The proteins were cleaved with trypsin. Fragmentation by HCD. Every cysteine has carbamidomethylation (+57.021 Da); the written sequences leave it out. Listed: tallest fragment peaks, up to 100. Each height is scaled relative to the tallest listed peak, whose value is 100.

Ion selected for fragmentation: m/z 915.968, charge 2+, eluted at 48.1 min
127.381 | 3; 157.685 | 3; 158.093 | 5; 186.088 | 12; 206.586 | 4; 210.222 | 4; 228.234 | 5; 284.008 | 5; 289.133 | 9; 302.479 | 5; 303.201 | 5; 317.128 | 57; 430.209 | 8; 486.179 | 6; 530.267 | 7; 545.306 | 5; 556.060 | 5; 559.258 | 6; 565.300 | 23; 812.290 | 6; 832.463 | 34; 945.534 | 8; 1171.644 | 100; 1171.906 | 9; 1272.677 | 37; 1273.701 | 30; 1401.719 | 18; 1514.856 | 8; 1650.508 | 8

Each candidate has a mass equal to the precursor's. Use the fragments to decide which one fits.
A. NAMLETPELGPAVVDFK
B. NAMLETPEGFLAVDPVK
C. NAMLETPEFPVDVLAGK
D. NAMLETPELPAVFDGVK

Selected: D, NAMLETPELPAVFDGVK.

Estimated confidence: 99%
What each peak is:
| m/z | ion |
|---|---|
| 303.201 | y3 +GVK |
| 565.300 | y5 +FD |
| 832.463 | y8 +PAV |
| 945.534 | y9 +L |
| 1171.644 | y11 +PE |
| 1272.677 | y12 +T |
| 1401.719 | y13 +E |
| 186.088 | b2 +NA |
| 317.128 | b3 +M |
| 430.209 | b4 +L |
| 559.258 | b5 +E |
| 158.093 | a2 |
| 289.133 | a3 |